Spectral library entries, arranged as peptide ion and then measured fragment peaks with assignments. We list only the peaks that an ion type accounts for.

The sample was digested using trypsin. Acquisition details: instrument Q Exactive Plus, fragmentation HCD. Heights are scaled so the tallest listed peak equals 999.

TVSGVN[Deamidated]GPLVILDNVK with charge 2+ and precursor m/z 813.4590
129.102	518	y1-H2O
130.086	273	y1-NH3
147.112	314	y1
173.128	999	a2
201.123	613	b2
226.118	88	internal VSG-H2O
244.129	159	internal VSG
327.165	308	b4-H2O
345.177	188	b4
360.224	83	y3
426.231	92	b5-H2O
475.251	176	y4
588.334	287	y5
701.419	477	y6
800.481	134	y7
1010.620	259	y9
1067.643	227	y10
1182.668	669	y11
1338.752	76	y13
1425.793	192	y14
Assignment confidence: 0.99

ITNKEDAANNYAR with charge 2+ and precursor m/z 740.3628
175.118	210	y1
215.139	165	b2
243.145	328	internal NK
311.169	156	b3-H2O
344.190	132	internal TNK
586.317	178	b5
637.309	195	y5
708.337	350	y6
779.380	535	y7
894.405	999	y8
1023.451	889	y9
1151.529	311	y10
1265.578	142	y11
Assignment confidence: 0.99